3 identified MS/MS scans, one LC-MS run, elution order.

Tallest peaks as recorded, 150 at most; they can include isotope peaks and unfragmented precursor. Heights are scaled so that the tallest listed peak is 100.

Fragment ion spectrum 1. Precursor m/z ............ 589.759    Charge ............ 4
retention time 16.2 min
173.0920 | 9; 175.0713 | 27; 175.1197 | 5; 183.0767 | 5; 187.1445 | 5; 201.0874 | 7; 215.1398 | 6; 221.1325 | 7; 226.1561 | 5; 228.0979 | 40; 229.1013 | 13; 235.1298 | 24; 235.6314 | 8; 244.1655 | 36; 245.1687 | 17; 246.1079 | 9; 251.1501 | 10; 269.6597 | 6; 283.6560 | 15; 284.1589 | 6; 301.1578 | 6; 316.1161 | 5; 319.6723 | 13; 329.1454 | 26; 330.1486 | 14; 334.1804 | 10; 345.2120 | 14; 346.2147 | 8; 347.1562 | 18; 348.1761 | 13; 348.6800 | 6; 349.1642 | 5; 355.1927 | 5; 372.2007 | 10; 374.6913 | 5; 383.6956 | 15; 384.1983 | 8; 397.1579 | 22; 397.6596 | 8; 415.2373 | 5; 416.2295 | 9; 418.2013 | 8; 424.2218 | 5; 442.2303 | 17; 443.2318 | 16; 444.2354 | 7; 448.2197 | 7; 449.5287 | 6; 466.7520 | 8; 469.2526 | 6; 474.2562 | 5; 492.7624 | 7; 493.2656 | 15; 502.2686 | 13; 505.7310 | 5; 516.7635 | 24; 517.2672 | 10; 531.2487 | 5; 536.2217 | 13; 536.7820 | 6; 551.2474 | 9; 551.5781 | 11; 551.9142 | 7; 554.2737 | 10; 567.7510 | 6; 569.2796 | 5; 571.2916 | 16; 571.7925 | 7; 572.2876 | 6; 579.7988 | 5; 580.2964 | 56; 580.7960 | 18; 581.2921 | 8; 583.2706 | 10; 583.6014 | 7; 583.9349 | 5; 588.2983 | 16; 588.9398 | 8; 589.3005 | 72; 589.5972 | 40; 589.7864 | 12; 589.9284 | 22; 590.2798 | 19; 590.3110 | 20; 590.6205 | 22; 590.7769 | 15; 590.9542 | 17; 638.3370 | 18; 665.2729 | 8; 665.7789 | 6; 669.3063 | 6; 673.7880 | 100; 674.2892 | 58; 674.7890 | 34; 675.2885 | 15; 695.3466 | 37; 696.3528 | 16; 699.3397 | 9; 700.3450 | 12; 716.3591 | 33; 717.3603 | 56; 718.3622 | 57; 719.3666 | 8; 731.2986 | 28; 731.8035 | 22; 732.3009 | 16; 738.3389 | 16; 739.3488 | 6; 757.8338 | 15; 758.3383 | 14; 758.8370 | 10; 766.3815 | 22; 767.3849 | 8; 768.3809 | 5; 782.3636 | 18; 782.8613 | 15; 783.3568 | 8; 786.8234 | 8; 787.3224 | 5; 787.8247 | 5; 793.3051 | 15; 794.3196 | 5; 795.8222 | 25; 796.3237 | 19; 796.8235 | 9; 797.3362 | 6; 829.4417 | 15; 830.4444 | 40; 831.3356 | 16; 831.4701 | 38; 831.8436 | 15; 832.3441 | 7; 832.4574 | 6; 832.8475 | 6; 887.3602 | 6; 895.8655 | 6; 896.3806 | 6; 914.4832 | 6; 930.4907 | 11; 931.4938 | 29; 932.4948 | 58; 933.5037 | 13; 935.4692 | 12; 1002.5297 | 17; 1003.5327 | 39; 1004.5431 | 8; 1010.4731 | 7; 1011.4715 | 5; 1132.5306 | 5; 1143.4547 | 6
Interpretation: SGRAPPEAEDPDRGQPC(cam)NSC(cam)R (high)
Labelled peaks: 673.7880 is y11++, 674.2892 is y11++ isotope, 695.3466 is b7+, 674.7890 is y11++ 2nd isotope, 731.2986 is y12++, 795.8222 is y13++, 235.1298 is b5++, 766.3815 is b8+, 731.8035 is y12++ isotope, 397.1579 is y6++, 796.3237 is y13++ isotope, 782.3636 is b15++, 696.3528 is b7+ isotope, 831.3356 is y14++, 732.3009 is y12++ 2nd isotope, 383.6956 is b8++, 283.6560 is b6++, 675.2885 is y11++ 3rd isotope, 831.8436 is y14++ isotope, 793.3051 is y6+, 782.8613 is b15++ isotope, 348.1761 is b7++, 536.2217 is y4+, 372.2007 is b4+, 796.8235 is y13++ 2nd isotope, 235.6314 is b5++ isotope, 384.1983 is b8++ isotope, 665.2729 is y11-NH3++, 767.3849 is b8+ isotope, 783.3568 is b15++ 2nd isotope, 397.6596 is y6++ isotope, 786.8234 is y13-H2O++, 1010.4731 is b10+, 832.3441 is y14++ 2nd isotope, 448.2197 is b9++, 348.6800 is b7++ isotope, 567.7510 is y9++, 469.2526 is b5+, 832.8475 is y14++ 3rd isotope, 887.3602 is y15-NH3++, 284.1589 is b6++ isotope, 449.5287 is y11+++, 301.1578 is b3+, 895.8655 is y15++, 665.7789 is y11-NH3++ isotope, 175.1197 is y1+, 787.3224 is y13-H2O++ isotope, 1011.4715 is b10+ isotope, 374.6913 is b8-H2O++, 787.8247 is y13-H2O++ 2nd isotope, 505.7310 is b10++, 316.1161 is internal AED

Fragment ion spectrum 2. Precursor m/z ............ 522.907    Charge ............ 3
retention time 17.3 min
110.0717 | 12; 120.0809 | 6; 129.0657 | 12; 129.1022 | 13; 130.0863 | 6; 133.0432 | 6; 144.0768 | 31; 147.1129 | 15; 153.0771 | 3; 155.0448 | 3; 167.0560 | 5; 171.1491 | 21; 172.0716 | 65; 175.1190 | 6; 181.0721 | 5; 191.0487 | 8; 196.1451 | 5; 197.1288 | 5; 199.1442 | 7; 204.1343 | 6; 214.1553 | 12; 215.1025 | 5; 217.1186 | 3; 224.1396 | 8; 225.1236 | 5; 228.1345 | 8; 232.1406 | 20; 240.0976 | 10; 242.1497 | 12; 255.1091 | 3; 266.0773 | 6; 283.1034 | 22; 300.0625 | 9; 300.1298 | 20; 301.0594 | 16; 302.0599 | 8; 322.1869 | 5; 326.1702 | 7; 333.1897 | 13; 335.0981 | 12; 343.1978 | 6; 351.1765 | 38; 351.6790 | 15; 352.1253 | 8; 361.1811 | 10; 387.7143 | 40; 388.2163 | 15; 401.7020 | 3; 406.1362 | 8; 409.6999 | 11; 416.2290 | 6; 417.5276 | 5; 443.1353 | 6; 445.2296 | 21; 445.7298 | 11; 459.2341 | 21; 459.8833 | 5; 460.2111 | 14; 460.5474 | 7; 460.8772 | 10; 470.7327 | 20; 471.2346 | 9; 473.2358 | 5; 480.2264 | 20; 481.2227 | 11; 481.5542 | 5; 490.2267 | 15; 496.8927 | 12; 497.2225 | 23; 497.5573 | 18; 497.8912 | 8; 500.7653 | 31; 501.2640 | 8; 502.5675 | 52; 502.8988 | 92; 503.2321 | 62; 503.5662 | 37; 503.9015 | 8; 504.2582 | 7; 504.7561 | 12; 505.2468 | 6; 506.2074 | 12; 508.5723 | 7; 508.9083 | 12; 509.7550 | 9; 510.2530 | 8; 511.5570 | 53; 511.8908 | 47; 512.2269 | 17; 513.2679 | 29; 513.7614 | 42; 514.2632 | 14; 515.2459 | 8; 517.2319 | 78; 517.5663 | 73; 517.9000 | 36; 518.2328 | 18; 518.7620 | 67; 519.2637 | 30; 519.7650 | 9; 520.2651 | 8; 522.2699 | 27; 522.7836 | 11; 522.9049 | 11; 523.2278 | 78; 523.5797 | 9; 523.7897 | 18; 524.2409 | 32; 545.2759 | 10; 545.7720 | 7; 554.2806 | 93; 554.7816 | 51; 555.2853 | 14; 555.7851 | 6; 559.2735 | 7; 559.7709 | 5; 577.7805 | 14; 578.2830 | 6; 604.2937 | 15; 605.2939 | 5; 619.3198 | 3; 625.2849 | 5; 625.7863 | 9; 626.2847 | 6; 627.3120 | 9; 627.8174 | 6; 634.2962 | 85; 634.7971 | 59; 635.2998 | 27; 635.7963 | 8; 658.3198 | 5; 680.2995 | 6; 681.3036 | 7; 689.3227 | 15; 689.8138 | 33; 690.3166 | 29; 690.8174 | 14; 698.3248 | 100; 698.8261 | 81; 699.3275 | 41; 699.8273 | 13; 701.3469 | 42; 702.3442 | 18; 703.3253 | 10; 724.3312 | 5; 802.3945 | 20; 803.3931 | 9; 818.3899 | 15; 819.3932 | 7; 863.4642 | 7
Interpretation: (carb)-QQC(cam)AFDRKEEGR (high)
Labelled peaks: 698.3248 is y11++, 554.2806 is y9++, 634.2962 is y10++, 698.8261 is y11++ isotope, 517.2319 is precursor-NH3+++, 517.5663 is precursor-NH3+++ isotope, 518.7620 is y8++, 172.0716 is b1+, 634.7971 is y10++ isotope, 554.7816 is y9++ isotope, 699.3275 is y11++ 2nd isotope, 387.7143 is y6++, 517.9000 is precursor-NH3+++ 2nd isotope, 689.8138 is y11-NH3++, 144.0768 is a1+, 519.2637 is y8++ isotope, 690.3166 is y11-NH3++ isotope, 635.2998 is y10++ 2nd isotope, 283.1034 is b2-NH3+, 445.2296 is y7++, 232.1406 is y2+, 300.1298 is b2+, 518.2328 is precursor-NH3+++ 3rd isotope, 388.2163 is y6++ isotope, 689.3227 is y11-H2O++, 490.2267 is y4+, 555.2853 is y9++ 2nd isotope, 690.8174 is y11-NH3++ 2nd isotope, 699.8273 is y11++ 3rd isotope, 522.9049 is precursor+++, 445.7298 is y7++ isotope, 361.1811 is y3+, 545.2759 is y9-H2O++, 509.7550 is y8-H2O++, 625.7863 is y10-NH3++, 519.7650 is y8++ 2nd isotope, 520.2651 is y8++ 3rd isotope, 635.7963 is y10++ 3rd isotope, 510.2530 is y8-H2O++ isotope, 555.7851 is y9++ 3rd isotope, 133.0432 is imm C(cam), 175.1190 is y1+, 626.2847 is y10-NH3++ isotope, 443.1353 is b3-NH3+, 120.0809 is imm F, 625.2849 is y10-H2O++

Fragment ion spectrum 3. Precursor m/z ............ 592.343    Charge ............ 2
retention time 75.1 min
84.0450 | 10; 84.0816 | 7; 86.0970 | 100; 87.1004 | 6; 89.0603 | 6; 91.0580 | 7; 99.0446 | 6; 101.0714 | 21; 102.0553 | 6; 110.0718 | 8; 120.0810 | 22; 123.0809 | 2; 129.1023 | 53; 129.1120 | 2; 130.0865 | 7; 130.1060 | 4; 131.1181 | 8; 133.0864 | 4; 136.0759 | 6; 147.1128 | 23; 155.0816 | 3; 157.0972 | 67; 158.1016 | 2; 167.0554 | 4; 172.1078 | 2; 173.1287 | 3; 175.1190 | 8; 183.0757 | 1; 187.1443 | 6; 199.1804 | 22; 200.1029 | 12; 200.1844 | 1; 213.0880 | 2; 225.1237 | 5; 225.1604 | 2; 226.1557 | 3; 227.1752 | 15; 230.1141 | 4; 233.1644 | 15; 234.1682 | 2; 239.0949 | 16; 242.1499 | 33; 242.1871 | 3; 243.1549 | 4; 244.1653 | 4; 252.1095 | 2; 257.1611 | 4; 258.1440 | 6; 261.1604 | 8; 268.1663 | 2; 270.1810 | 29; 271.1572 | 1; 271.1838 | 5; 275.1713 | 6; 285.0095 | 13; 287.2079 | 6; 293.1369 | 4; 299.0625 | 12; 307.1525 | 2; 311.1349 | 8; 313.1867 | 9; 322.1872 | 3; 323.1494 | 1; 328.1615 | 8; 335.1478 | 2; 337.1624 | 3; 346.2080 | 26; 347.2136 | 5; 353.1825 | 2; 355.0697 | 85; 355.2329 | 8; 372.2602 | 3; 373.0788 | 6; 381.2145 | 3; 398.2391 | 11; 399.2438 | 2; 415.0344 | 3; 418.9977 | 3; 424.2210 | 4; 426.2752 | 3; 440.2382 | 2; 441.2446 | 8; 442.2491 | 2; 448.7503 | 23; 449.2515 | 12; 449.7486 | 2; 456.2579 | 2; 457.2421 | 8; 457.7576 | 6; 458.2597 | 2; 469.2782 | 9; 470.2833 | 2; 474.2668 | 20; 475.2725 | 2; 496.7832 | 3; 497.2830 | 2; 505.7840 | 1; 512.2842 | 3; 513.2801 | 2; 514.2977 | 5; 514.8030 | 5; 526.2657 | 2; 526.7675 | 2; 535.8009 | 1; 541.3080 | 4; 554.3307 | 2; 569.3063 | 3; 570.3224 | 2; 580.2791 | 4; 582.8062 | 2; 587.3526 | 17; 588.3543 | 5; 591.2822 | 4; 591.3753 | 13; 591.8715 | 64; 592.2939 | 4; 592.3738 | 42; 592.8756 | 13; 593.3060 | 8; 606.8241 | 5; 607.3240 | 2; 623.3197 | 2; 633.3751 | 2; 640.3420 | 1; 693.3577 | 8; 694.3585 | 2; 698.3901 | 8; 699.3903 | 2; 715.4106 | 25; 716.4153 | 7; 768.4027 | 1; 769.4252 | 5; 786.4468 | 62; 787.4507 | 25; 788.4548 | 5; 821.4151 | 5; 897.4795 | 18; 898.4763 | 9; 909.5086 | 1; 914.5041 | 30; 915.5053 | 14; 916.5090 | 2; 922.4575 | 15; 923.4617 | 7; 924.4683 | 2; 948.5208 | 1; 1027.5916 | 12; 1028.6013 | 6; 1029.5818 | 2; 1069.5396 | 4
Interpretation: (carb)-LLQAQLQAQK (high)
Labelled peaks: 86.0970 is imm L/I, 157.0972 is b1+, 786.4468 is y7+, 129.1023 is a1+, 242.1499 is internal LQ, 914.5041 is y8+, 270.1810 is b2+, 346.2080 is y3+, 787.4507 is y7+ isotope, 715.4106 is y6+, 147.1128 is y1+, 101.0714 is imm Q, 474.2668 is y4+, 897.4795 is y8-NH3+, 587.3526 is y5+, 915.5053 is y8+ isotope, 1027.5916 is y9+, 200.1029 is internal QA, 398.2391 is b3+, 84.0450 is imm Q-NH3, 469.2782 is b4+, 898.4763 is y8-NH3+ isotope, 313.1867 is internal LQA, 698.3901 is y6-NH3+, 328.1615 is internal QAQ, 441.2446 is internal LQAQ, 457.2421 is y4-NH3+, 716.4153 is y6+ isotope, 130.0865 is y1-NH3+, 84.0816 is imm K-NH3, 457.7576 is y8++, 275.1713 is y2+, 258.1440 is y2-NH3+, 1028.6013 is y9+ isotope, 87.1004 is imm L/I isotope, 769.4252 is y7-NH3+, 514.8030 is y9++ isotope, 788.4548 is y7+ 2nd isotope, 588.3543 is y5+ isotope, 271.1838 is b2+ isotope, 514.2977 is y9++, 347.2136 is y3+ isotope, 257.1611 is y2-H2O+, 243.1549 is internal LQ isotope, 130.1060 is a1+ isotope, 381.2145 is b3-NH3+, 242.1871 is a2+, 456.2579 is y4-H2O+, 470.2833 is b4+ isotope, 442.2491 is internal LQAQ isotope, 699.3903 is y6-NH3+ isotope, 158.1016 is b1+ isotope, 475.2725 is y4+ isotope, 570.3224 is y5-NH3+, 916.5090 is y8+ 2nd isotope, 399.2438 is b3+ isotope, 172.1078 is internal QA-CO, 458.2597 is y8++ isotope, 505.7840 is y9-NH3++, 909.5086 is b8+

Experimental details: The sample material stems from Homo sapiens. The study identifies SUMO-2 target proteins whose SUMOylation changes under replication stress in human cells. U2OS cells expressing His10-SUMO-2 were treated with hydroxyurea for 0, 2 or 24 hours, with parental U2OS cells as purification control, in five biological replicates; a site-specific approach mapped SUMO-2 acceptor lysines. The enzyme used for digestion was trypsin. Spectra were acquired by HCD fragmentation.